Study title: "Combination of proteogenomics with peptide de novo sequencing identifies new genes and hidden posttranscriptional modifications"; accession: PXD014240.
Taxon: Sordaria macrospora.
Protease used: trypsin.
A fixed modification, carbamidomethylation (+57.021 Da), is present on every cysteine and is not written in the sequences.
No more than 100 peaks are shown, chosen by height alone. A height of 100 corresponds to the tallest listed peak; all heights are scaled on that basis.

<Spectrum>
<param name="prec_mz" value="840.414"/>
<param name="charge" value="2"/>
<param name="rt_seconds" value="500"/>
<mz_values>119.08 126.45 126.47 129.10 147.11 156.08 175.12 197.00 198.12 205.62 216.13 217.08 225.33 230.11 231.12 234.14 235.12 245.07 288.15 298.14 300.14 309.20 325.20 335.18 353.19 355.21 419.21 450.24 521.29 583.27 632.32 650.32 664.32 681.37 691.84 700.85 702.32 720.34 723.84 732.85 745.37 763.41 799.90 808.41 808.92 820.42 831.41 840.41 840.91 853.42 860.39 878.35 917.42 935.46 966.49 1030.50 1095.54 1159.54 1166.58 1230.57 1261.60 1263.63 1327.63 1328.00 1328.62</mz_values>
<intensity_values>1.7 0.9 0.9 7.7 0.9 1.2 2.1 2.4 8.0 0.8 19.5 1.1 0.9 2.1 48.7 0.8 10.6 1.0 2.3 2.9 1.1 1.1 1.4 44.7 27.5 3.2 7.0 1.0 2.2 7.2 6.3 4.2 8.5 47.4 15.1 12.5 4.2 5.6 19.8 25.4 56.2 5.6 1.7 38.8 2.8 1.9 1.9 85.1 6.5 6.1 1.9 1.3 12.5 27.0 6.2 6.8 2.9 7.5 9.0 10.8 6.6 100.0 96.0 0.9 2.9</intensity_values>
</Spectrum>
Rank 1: SKHPAELGDPTQPM[Oxidation]R
Confidence: very strong, 99%
Modified residues: oxidation on M14; Bond coverage: 10 of 14; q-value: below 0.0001; Protein match: Ubiquitin carboxyl-terminal hydrolase (SMACR_09023, A0A8S8ZXH7); Taxon: Sordaria macrospora; Precursor neutral mass: 1678.813 Da; Residues the ladder does not order: S1-K2, P10-Q12, P13-M14
Marked peaks: y_1 = 175.12; y_3 = 419.21; y_6 = 745.37; y_7 = 860.39; y_8 = 917.42; y_9 = 1030.50; y_10 = 1159.54; y_11 = 1230.57; y_12 = 1327.63; y_12²⁺ = 664.32; y_13²⁺ = 732.85; b_2 = 216.13; b_3 = 353.19; b_4 = 450.24; b_5 = 521.29; b_6 = 650.32; b_7 = 763.41; b_8 = 820.42; b_9 = 935.46; b_12 = 1261.60; y_3-CH4SO = 355.21; y_6-CH4SO = 681.37; y_8-CH4SO = 853.42; y_9-CH4SO = 966.49; y_10-CH4SO = 1095.54; y_11-CH4SO = 1166.58; y_12-CH4SO = 1263.63; y_13-CH4SO²⁺ = 700.85; y_13-H2O²⁺ = 723.84; b_2-H2O = 198.12; b_3-H2O = 335.18; b_6-H2O = 632.32; a_3 = 325.20; precursor-CH4SO²⁺ = 808.41; precursor-H2O²⁺ = 831.41; precursor²⁺ = 840.41; internal-TQ = 230.11; internal-HP = 235.12; internal-PAE = 298.14; precursor-CH4SO²⁺ iso1 = 808.92; precursor²⁺ iso1 = 840.91; y_12 iso1 = 1328.62